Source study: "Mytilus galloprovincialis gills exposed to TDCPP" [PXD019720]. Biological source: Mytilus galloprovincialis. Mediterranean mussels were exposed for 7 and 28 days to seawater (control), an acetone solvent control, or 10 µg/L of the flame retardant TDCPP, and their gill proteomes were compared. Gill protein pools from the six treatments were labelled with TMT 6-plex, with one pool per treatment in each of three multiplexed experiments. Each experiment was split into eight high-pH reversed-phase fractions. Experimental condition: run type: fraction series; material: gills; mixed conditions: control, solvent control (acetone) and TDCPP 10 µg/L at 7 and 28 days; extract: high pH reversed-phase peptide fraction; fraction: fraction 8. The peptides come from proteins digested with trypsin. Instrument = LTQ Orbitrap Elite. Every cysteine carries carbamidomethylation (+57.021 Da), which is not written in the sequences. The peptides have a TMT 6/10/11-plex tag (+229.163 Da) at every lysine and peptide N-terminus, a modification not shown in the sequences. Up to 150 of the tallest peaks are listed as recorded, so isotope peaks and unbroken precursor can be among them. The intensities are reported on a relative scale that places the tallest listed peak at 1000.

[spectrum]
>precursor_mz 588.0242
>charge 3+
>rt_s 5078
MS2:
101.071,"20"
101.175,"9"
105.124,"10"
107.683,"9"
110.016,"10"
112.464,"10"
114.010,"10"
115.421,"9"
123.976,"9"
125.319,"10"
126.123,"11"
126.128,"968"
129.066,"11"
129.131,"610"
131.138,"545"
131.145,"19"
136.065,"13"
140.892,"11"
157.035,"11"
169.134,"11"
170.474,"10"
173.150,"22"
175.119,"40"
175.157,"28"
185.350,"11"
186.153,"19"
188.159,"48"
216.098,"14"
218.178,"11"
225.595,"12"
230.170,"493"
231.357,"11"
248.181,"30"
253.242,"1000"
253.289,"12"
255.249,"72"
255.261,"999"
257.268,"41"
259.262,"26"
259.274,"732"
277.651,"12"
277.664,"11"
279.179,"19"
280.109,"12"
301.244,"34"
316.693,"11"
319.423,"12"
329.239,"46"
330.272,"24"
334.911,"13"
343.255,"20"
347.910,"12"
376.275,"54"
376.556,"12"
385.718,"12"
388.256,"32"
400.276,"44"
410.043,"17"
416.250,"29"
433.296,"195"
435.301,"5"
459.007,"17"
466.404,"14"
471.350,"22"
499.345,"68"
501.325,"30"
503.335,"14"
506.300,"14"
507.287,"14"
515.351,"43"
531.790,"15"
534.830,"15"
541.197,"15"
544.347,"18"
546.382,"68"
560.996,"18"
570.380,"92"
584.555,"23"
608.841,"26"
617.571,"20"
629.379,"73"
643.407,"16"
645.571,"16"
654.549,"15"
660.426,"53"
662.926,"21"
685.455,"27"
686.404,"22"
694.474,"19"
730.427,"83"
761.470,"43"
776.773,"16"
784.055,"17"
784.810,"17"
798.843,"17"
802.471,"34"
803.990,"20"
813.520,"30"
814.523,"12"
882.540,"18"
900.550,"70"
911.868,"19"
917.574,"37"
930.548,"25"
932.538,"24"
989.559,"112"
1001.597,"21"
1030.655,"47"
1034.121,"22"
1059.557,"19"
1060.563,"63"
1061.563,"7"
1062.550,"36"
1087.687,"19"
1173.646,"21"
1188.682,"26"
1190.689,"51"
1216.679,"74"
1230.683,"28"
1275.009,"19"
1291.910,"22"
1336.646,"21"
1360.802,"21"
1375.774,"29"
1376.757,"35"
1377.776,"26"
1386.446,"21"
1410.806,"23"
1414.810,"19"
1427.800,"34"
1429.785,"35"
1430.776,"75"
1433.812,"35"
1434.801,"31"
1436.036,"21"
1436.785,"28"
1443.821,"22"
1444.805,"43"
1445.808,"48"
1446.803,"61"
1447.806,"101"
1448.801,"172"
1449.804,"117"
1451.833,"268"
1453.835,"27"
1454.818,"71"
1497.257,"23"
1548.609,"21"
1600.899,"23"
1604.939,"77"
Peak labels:
mz,ion
376.275,y1
433.296,y2
546.382,y3
660.426,y4
761.470,y5
932.538,y7
989.559,y8
416.250,b1
1001.597,b5
1216.679,b7
608.841,b7 2+
643.407,y4-NH3
388.256,a1
1188.682,a7
230.170,tag ion
126.123,reporter ion
126.128,reporter ion
129.131,reporter ion
131.138,reporter ion
131.145,reporter ion
First choice: WKGGNTNIGK [fairly high, 90%]
Chemical formula: C71[13C]12H135N18[15N]3O20 | Cleavages seen: 8 of 9 | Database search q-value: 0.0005 | Order not fixed by the main ion series: G4-N5